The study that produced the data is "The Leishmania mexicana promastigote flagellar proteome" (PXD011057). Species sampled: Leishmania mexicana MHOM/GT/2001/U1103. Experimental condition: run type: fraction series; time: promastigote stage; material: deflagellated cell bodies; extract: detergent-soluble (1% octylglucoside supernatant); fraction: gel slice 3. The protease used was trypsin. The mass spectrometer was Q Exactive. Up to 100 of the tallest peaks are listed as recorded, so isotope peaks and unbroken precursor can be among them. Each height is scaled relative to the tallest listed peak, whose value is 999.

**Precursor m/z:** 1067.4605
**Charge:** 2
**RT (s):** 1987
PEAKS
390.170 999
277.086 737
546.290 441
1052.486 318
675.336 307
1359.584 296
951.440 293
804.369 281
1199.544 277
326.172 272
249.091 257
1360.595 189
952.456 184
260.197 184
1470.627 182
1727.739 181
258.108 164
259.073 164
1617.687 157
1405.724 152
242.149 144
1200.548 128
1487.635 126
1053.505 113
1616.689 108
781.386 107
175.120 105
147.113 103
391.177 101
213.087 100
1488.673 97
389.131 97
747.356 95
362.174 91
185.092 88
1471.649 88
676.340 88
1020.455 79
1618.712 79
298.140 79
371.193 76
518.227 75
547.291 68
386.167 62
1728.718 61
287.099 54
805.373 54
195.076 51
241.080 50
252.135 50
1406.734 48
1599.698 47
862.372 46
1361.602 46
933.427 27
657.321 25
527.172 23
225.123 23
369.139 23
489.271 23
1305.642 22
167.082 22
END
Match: M[Oxidation]EIQEQC[Carbamidomethyl]FTFEEGNDLK
P(correct): 99%
Alternative assignments: none
Monoisotopic mass: 2132.9031 Da | Explained intensity: 79% | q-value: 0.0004 | Neutral mass: 2132.906 Da | Order not shown by the fragments: M1-E2, N14-D15
Marked peaks: 147.113 -> y1; 260.197 -> y2; 489.271 -> y4; 546.290 -> y5; 675.336 -> y6; 804.369 -> y7; 951.440 -> y8; 1052.486 -> y9; 1199.544 -> y10; 1359.584 -> y11; 1487.635 -> y12; 1616.689 -> y13; 277.086 -> b2; 390.170 -> b3; 518.227 -> b4; 657.321 -> y6-H2O; 933.427 -> y8-H2O; 1470.627 -> y12-NH3; 1727.739 -> y14-NH3; 213.087 -> b2-CH4SO; 259.073 -> b2-H2O; 326.172 -> b3-CH4SO; 249.091 -> a2; 362.174 -> a3; 242.149 -> int IQ; 258.108 -> int QE; 287.099 -> int GND; 371.193 -> int EIQ; 386.167 -> int QEQ; 547.291 -> y5 iso1; 676.340 -> y6 iso1; 805.373 -> y7 iso1; 1200.548 -> y10 iso1; 1360.595 -> y11 iso1; 1361.602 -> y11 iso2; 1617.687 -> y13 iso1